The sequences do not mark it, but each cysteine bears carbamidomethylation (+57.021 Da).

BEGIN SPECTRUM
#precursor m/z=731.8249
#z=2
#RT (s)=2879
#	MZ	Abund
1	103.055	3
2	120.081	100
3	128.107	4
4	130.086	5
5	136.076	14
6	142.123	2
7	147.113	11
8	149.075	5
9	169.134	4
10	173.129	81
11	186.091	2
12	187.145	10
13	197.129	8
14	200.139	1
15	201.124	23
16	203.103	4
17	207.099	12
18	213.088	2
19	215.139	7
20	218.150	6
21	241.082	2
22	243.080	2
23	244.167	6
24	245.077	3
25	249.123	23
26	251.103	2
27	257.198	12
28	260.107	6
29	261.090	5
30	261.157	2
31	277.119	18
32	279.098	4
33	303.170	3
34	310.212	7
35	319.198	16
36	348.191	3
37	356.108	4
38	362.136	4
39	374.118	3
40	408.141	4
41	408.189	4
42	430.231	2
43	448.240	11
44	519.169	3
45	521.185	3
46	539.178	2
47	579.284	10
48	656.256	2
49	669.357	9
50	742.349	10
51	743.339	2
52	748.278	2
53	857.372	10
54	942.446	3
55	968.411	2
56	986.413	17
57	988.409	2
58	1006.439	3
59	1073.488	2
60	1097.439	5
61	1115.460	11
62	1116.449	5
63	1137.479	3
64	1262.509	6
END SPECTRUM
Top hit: SLFEEDYMETAK 99%
PTMs: none
Matched intensity: 74%
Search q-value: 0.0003
Precursor neutral mass: 1461.635 Da
Order taken from the database: S1-L2
Labelled peaks: y1 (147.11), y2 (218.15), y3 (319.20), y4 (448.24), y5 (579.28), y6 (742.35), y7 (857.37), y8 (986.41), y9 (1115.46), b2 (201.12), b3 (348.19), y1-17 (130.09), y2-18 (200.14), y4-18 (430.23), y8-18 (968.41), y9-18 (1097.44), a2 (173.13), internal-ME-18 (243.08), internal-ED (245.08), internal-FE-28 (249.12), internal-DY-28 (251.10), internal-ME (261.09), internal-FE (277.12), internal-DY (279.10), internal-EED-18 (356.11), internal-MET (362.14), internal-EED (374.12), internal-EDY (408.14), internal-FEED (521.19), internal-EDYM (539.18), immonium F (120.08), immonium Y (136.08)

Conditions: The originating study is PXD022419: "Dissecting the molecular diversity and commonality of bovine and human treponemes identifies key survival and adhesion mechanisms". The sample: organism: Treponema pedis; material: cell pellet. The proteins were cleaved with trypsin. Which instrument? Q Exactive.